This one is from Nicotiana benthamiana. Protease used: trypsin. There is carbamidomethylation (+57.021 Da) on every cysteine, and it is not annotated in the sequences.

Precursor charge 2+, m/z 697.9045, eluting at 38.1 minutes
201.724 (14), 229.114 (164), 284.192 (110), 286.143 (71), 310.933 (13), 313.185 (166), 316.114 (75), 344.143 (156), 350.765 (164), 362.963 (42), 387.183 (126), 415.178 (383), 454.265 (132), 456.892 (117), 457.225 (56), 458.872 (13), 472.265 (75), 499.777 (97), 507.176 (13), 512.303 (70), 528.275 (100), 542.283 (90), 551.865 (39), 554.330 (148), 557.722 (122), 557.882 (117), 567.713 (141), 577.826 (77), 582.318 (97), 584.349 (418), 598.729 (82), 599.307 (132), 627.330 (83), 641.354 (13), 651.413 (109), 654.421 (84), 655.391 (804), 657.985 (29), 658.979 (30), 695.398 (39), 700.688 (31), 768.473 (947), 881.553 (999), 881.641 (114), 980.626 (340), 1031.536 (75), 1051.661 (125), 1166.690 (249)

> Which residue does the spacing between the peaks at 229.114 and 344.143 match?
The gap is 115.029, which matches aspartate (D), residue mass 115.027.

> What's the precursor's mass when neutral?
With 1.00728 as the proton mass, (m/z − 1.00728) × 2 = 1393.794 Da.

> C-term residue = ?
Arginine, written R.

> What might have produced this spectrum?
{"VEDAVILALAQPR": "confident"}

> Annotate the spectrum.
584.35 -> y5; 655.39 -> y6; 768.47 -> y7; 881.55 -> y8; 980.63 -> y9; 1051.66 -> y10; 1166.69 -> y11; 229.11 -> b2; 344.14 -> b3; 415.18 -> b4; 627.33 -> b6; 387.18 -> a4; 313.19 -> internal LAQ; 316.11 -> internal EDA

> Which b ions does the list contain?
b2, b3, b4 and b6.

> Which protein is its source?
Uncharacterized protein LOC104218653 isoform X1 (LOC104218653, A0A1U7VZR8, Nicotiana sylvestris), residues 434 to 446; the same sequence is also encoded elsewhere (other genes: 2).

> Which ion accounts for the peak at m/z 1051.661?
m/z 1051.661, ion y10, the last 10 residues (AVILALAQPR), charge 1+.

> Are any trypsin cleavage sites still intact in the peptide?
No site was missed.